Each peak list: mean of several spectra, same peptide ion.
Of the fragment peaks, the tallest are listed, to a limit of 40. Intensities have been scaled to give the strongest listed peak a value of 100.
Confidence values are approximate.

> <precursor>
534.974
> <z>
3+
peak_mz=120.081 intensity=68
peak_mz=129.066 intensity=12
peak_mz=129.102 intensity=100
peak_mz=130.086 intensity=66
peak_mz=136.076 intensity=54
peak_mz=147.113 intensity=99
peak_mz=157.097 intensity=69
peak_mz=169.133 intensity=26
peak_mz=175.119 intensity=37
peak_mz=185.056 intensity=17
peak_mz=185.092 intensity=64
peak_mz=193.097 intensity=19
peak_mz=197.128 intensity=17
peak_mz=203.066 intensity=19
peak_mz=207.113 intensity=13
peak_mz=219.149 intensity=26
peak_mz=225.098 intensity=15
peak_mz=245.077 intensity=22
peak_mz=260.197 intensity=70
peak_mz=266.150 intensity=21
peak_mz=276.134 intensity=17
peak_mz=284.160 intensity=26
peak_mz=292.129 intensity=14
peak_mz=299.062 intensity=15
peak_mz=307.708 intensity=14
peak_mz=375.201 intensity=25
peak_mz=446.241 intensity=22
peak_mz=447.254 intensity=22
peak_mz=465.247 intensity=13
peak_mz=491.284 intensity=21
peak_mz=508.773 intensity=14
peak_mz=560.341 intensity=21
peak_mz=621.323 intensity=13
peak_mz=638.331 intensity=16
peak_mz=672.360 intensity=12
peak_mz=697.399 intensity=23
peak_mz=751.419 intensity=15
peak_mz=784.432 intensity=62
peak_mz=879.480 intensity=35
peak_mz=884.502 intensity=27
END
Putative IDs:
1) AGNARPAIQHVLDLK, near certain, 99%
PTMs: none
Share of listed intensity explained: 37%
Backbone bonds with an ion: 7 of 14
Residues whose order the peaks leave open: A1-G2, N3-A7, V11-D13
Fragment ions: y1-H2O (129.102), y1 (147.113), y2 (260.197), y1-NH3 (130.086), b9 (879.480), b7 (638.331), b8 (751.419), b3-H2O (225.098), b10++ (508.773), internal HVLD (465.247), b2 (129.066), b13++ (672.360)

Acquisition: Organism of origin: Escherichia coli. Fragmentation mode: HCD.